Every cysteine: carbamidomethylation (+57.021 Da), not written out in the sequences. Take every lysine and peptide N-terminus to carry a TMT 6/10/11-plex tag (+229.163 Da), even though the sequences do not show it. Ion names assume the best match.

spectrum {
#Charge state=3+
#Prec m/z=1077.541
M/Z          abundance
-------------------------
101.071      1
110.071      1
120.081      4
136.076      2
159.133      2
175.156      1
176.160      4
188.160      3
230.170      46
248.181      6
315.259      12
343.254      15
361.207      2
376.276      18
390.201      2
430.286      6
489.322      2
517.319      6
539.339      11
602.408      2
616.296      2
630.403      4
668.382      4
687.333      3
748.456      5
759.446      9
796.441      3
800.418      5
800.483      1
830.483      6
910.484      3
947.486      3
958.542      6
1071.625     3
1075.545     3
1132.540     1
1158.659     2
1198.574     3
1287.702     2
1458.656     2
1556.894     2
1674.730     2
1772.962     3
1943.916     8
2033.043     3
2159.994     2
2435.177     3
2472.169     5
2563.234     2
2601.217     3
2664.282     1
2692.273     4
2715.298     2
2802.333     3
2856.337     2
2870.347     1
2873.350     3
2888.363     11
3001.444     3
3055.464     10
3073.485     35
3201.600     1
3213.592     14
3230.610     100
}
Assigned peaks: 3230.610 [precursor], 230.170 [tag ion], 376.276 [y(1)], 343.254 [b(1)], 315.259 [a(1)], 2888.363 [y(22)], 539.339 [y(2)], 759.446 [b(5)], 1943.916 [y(13)], 517.319 [b(3)], 958.542 [b(7)], 430.286 [b(2)], 830.483 [b(6)], 2472.169 [y(18)], 2692.273 [b(21)], 668.382 [y(3)], 630.403 [b(4)], 2601.217 [y(19)], 1071.625 [b(8)], 910.484 [y(5)], 2033.043 [b(16)], 1198.574 [y(7)], 2435.177 [b(19)], 796.441 [y(4)], 1772.962 [b(14)], 1287.702 [b(10)], 2563.234 [b(20)], 602.408 [a(4)], 1674.730 [y(11)], 489.322 [a(3)], 1458.656 [y(9)], 136.076 [Imm-Y], 2159.994 [y(15)], 1556.894 [b(12)], 1158.659 [b(9)], 2870.347 [y(22)-H2O], 101.071 [Imm-Q], 2664.282 [a(21)]
Top hit: ISSIEAQLSELRSEMECQNQEYK
Confidence in the match: 99%
Modified residues: only the fixed ones | Monoisotopic mass: 3229.6001 Da | Explained intensity: 72% | Backbone bonds with an ion: 18 of 22 | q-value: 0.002 | Cleavage: one end was not made by the enzyme | Residues the ladder does not order: L11-R12, S13-E14, M15-E16, C17-Q18

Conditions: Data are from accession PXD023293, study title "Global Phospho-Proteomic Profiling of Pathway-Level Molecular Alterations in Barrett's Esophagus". The analysed material came from Homo sapiens. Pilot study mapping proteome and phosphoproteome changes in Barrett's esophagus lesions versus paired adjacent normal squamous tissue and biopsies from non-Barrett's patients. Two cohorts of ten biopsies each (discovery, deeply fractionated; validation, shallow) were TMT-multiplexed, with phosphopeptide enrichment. The sample: material: esophageal biopsy; multiplexed: Barrett's esophagus, paired adjacent normal and non-Barrett's control biopsies. Cleaved with trypsin. Measurements were performed with Q Exactive HF-X as the instrument. Multiply charged fragments may be listed at their singly charged m/z, since the data were charge-deconvoluted.